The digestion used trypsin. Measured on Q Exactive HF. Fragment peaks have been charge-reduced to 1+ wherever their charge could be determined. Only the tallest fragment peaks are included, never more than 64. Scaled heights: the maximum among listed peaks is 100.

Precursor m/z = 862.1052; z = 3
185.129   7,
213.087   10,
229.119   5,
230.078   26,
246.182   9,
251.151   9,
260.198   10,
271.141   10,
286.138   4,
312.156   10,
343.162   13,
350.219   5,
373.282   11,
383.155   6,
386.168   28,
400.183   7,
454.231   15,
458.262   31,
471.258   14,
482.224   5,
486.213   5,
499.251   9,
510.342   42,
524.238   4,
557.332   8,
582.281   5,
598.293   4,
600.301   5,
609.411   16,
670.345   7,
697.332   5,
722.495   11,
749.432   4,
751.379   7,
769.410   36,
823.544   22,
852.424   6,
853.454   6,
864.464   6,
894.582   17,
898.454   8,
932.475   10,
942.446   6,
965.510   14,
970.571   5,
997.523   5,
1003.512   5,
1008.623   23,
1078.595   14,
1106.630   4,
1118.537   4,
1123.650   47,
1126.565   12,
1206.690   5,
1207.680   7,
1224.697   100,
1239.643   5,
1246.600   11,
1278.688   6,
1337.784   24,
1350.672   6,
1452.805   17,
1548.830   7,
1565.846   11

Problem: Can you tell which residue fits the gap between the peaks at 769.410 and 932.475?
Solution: Difference 163.065, in line with tyrosine (Y) (residue mass 163.063).

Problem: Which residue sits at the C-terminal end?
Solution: K = lysine.

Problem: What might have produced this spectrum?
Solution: AILDAADLDVELVGADAYPDVPDVK (0.99)

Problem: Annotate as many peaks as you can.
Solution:
| m/z | ion |
|---|---|
| 185.129 | b2+ |
| 246.182 | y2+ |
| 458.262 | y4+ |
| 557.332 | y5+ |
| 670.345 | b7+ |
| 769.410 | y7+ |
| 898.454 | b9+ |
| 932.475 | y8+ |
| 997.523 | b10+ |
| 1003.512 | y9+ |
| 1118.537 | y10+ |
| 1126.565 | b11+ |
| 1239.643 | b12+ |
| 1246.600 | y12+ |

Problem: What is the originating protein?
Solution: dITP/XTP pyrophosphatase (rdgB, A0ABY3Z7S4), residues 19 to 43.